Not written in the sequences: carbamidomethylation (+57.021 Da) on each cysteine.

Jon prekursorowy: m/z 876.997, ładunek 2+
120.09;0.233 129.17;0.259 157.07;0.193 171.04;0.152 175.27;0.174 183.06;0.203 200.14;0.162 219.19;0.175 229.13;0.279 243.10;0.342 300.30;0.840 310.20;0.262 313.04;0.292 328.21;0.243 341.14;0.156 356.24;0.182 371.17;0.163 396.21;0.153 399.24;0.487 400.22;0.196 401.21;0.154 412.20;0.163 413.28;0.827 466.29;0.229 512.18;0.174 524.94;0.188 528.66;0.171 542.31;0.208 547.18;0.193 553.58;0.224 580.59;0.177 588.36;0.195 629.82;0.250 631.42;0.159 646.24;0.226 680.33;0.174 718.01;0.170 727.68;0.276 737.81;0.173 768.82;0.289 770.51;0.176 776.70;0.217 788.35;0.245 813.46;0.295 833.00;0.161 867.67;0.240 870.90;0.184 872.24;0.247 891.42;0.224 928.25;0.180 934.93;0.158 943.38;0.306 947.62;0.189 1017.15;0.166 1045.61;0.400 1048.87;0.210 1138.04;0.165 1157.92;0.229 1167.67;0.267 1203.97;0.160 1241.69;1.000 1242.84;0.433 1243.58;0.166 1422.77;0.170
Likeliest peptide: LDALVPVESGLANLSVR
Confidence: 90%
Modifications: none | Chemical formula: C77H133N21O25 | Calculated monoisotopic mass: 1751.9781 Da | Explained intensity: 29% | Bond coverage: 7 of 16 | Protein match: LLM class flavin-dependent oxidoreductase (KEC54_17265, A0AAX3W9R9) | Measured neutral mass: 1751.979 Da | Residues whose order the peaks leave open: L1-D2, P6-V7, E8-A12, N13-V16
Fragment assignments:
120.09;0.233(unknown) 129.17;0.259(unknown) 157.07;0.193(y1-H2O) 171.04;0.152(unknown) 175.27;0.174(y1) 183.06;0.203(unknown) 200.14;0.162(unknown) 219.19;0.175(unknown) 229.13;0.279(b2) 243.10;0.342(unknown) 300.30;0.840(b3) 310.20;0.262(unknown) 313.04;0.292(unknown) 328.21;0.243(unknown) 341.14;0.156(unknown) 356.24;0.182(unknown) 371.17;0.163(unknown) 396.21;0.153(unknown) 399.24;0.487(unknown) 400.22;0.196(unknown) 401.21;0.154(unknown) 412.20;0.163(unknown) 413.28;0.827(b4) 466.29;0.229(unknown) 512.18;0.174(unknown) 524.94;0.188(unknown) 528.66;0.171(unknown) 542.31;0.208(unknown) 547.18;0.193(unknown) 553.58;0.224(unknown) 580.59;0.177(unknown) 588.36;0.195(y5) 629.82;0.250(unknown) 631.42;0.159(unknown) 646.24;0.226(unknown) 680.33;0.174(unknown) 718.01;0.170(unknown) 727.68;0.276(y14^2+) 737.81;0.173(unknown) 768.82;0.289(unknown) 770.51;0.176(unknown) 776.70;0.217(unknown) 788.35;0.245(unknown) 813.46;0.295(unknown) 833.00;0.161(unknown) 867.67;0.240(unknown) 870.90;0.184(unknown) 872.24;0.247(unknown) 891.42;0.224(unknown) 928.25;0.180(unknown) 934.93;0.158(unknown) 943.38;0.306(unknown) 947.62;0.189(unknown) 1017.15;0.166(unknown) 1045.61;0.400(y10) 1048.87;0.210(unknown) 1138.04;0.165(unknown) 1157.92;0.229(unknown) 1167.67;0.267(unknown) 1203.97;0.160(unknown) 1241.69;1.000(y12) 1242.84;0.433(y12 13C) 1243.58;0.166(unknown) 1422.77;0.170(unknown)

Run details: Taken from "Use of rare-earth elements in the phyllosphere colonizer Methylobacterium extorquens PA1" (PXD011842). The sample analysed here came from Methylorubrum extorquens PA1. Recorded for this sample: strain: PA1; material: bacterial cells. Cleavage enzyme: trypsin. Which instrument and fragmentation? Orbitrap Fusion and HCD. Fragments were measured at unit resolution, so match them within 0.5 m/z.